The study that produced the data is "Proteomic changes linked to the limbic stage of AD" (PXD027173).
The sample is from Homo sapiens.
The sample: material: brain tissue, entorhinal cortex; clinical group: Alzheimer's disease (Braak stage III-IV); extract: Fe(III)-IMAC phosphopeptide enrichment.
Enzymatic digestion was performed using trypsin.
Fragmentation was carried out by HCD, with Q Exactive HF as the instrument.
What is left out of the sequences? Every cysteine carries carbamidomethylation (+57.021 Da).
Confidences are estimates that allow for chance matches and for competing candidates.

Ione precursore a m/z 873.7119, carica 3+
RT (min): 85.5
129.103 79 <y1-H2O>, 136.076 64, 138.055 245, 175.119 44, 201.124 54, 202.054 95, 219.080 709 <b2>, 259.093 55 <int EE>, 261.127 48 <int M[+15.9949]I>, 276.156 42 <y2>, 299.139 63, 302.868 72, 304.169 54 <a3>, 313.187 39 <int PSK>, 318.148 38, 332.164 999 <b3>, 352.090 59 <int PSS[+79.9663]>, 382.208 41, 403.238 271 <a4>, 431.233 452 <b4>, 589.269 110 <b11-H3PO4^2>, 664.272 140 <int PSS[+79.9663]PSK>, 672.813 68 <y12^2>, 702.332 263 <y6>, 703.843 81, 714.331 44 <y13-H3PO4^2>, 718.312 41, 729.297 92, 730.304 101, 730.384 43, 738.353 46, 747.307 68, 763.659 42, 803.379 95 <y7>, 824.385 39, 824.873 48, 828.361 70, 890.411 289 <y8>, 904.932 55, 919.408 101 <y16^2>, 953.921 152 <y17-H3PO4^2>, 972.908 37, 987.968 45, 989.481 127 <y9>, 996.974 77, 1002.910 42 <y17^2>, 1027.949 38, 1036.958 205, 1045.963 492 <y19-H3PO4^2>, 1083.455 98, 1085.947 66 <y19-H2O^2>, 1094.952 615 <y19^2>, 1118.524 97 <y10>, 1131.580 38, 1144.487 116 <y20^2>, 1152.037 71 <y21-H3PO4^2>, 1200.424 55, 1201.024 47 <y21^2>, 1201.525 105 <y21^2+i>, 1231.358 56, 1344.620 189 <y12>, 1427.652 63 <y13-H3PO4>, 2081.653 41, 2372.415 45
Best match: AM[+15.9949]IVPSS[+79.9663]PSKT[+79.9663]PEEVSTPAEEEK - 95%
Mods: oxidation on M2, phosphorylation on S7 and phosphorylation on T11; Molecular formula: C104H173N25O47P2S; Error: +1.0 ppm; Matched intensity: 74%; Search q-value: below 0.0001; Source protein: Ankyrin-2 (ANK2, Q01484); Species: Homo sapiens; Precursor neutral mass: 2618.114 Da